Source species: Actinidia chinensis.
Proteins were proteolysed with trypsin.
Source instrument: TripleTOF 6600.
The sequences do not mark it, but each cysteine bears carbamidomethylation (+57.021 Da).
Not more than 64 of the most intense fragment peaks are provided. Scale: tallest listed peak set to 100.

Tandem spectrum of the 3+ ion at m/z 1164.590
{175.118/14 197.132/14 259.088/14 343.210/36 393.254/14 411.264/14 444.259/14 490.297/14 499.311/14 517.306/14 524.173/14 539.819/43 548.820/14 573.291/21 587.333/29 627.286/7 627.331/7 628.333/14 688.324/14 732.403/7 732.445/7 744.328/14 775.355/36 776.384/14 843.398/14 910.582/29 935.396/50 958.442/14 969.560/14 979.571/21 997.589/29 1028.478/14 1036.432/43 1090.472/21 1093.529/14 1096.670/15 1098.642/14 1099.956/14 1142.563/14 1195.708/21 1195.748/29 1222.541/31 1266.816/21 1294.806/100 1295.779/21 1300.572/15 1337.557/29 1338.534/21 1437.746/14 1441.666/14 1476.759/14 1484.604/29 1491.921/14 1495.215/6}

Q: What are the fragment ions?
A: y1 175.118 | y3 343.210 | y4 444.259 | y5 573.291 | y6 688.324 | y7 775.355 | y8 935.396 | y9 1036.432 | y11 1337.557 | y12 1484.604 | b5 587.333 | b9 997.589 | b10 1096.670 | b10^2 548.820 | b11 1195.708 | b12 1294.806 | y19-H2O^2 1090.472 | b9-H2O 979.571 | b9-H2O^2 490.297 | b10-H2O^2 539.819 | int PVLTTD 627.331

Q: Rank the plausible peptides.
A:
- YRPAVPILSVVVPVLTTDSFDWTCSDETPAR (0.99)

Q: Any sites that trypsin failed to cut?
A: None.